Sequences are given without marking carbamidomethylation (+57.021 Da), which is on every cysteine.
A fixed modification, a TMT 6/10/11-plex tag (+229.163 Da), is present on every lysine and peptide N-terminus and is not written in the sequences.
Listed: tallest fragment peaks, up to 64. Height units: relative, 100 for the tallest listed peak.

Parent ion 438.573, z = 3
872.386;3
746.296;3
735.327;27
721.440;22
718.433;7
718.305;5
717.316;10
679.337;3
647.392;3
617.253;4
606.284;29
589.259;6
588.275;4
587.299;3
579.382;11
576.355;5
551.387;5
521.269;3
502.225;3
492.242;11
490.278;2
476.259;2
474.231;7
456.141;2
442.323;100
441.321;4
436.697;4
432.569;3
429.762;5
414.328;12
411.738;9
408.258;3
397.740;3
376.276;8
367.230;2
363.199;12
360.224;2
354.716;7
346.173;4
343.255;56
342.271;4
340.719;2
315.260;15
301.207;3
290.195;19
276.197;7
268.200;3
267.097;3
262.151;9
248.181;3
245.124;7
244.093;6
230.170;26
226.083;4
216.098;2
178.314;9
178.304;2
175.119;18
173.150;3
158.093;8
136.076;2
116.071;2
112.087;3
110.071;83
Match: IVHENETSR (confidence 99%)
Modifications: only the fixed ones
Molecular formula: C52[13C]4H93N16[15N]O19
Calculated monoisotopic mass: 1312.6938 Da
Backbone bonds with an ion: 8 of 8
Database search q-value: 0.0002
Observed mass: 1312.697 Da
Order not shown by the fragments: none
Fragment assignments:
b2	442.323
H immonium	110.071
b1	343.255
y5	606.284
y6	735.327
whole tag	230.170
b3++	290.195
y1	175.119
a1	315.260
y3	363.199
a2	414.328
y4	492.242
b3	579.382
y6-H2O	717.316
b5++	411.738
y2	262.151
y1-NH3	158.093
b4++	354.716
y4-H2O	474.231
y2-NH3	245.124
y5-NH3	589.259
int EN	244.093
a3	551.387
y6-NH3	718.305
y3-NH3	346.173
y5-H2O	588.275
y7++	436.697
int EN-H2O	226.083
y7	872.386
parent-H2O+++	432.569
R-NH3 immonium	112.087
b6++	476.259
int EN-CO	216.098

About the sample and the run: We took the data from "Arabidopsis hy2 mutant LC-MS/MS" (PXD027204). Source species: Arabidopsis thaliana. Sample conditions: strain: Col-4; material: seedlings; genotype: wild type; medium: half-strength Murashige and Skoog, 1% sucrose, agar; fraction: 5. Cleaved with trypsin. Note that the data were acquired on Orbitrap Fusion Lumos with HCD fragmentation.